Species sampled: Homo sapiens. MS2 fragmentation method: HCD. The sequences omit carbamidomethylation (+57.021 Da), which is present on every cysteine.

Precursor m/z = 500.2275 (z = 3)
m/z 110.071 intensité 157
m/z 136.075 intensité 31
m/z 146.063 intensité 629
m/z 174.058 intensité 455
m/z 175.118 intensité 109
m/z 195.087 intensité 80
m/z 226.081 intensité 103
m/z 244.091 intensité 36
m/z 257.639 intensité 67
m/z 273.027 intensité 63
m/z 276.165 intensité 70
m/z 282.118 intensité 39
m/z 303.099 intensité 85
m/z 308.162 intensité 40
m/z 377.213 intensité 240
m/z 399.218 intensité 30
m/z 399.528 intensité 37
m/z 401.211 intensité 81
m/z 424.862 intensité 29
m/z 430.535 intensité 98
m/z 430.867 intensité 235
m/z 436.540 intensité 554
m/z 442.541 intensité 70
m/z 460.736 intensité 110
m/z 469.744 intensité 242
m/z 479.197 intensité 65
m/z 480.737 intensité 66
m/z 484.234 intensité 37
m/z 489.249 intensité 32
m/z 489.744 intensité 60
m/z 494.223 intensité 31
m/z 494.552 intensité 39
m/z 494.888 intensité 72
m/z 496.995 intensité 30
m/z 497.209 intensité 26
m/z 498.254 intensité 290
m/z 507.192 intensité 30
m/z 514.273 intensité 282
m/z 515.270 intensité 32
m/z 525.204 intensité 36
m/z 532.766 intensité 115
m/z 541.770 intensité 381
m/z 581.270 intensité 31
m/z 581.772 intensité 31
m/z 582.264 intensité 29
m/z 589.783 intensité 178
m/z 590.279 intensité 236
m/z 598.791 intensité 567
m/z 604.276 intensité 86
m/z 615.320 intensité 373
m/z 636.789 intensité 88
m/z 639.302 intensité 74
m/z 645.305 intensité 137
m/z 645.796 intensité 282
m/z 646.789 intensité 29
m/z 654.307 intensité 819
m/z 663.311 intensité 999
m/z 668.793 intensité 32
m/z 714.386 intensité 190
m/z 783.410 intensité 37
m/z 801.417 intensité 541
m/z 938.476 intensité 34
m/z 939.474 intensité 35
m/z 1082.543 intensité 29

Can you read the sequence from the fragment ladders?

The neutral mass calculated from the precursor m/z 500.2275 and charge 3+ is 1497.661 Da.

y series | from C-terminus | start H2O + H+ (19.018):
y1 175.118: +156.100 = R
y2 276.165: +101.047 = T
y3 377.213: +101.048 = T
y4 514.273: +137.060 = H
y5 615.320: +101.047 = T
y6 714.386: +99.066 = V
y7 801.417: +87.031 = S
y8 938.476: +137.059 = H
y10 1082.543: +144.067 = possibly G + S
Going from the last y ion to the whole peptide (MH+): 416.12 = an unresolved gap

b ladder, starting at 1.007 for a proton, read from the N-terminus:
b1 174.058: +173.051 = M with the terminal +42.01
b2 303.099: +129.041 = E

Across the two ladders, b 303.099 to the complement of y 1082.543: 114.03 = N

What the steps support is (ac)-MEN[gap 144.067]HSVTHTTR; they leave the rest open.

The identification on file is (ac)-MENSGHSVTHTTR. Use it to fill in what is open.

144.067 = SG (calculated 144.053)
The whole peptide comes to 1497.663 Da, against 1497.661 measured.

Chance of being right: 0.99
Matched peaks: 175.118 is y1, 276.165 is y2, 377.213 is y3, 514.273 is y4, 257.639 is y4++, 615.320 is y5, 308.162 is y5++, 714.386 is y6, 801.417 is y7, 401.211 is y7++, 938.476 is y8, 469.744 is y8++, 498.254 is y9++, 1082.543 is y10, 541.770 is y10++, 598.791 is y11++, 399.528 is y11+++, 663.311 is y12++, 442.541 is y12+++, 174.058 is b1, 303.099 is b2, 783.410 is y7-H2O, 460.736 is y8-H2O++, 489.249 is y9-H2O++, 489.744 is y9-NH3++, 532.766 is y10-H2O++, 589.783 is y11-H2O++, 590.279 is y11-NH3++, 654.307 is y12-H2O++, 146.063 is a1, 494.223 is parent-H2O+++, 494.552 is parent-NH3+++, 195.087 is int(GH), 226.081 is int(EN-H2O), 244.091 is int(EN), 282.118 is int(SGH), 110.071 is H immonium, 939.474 is y8 13C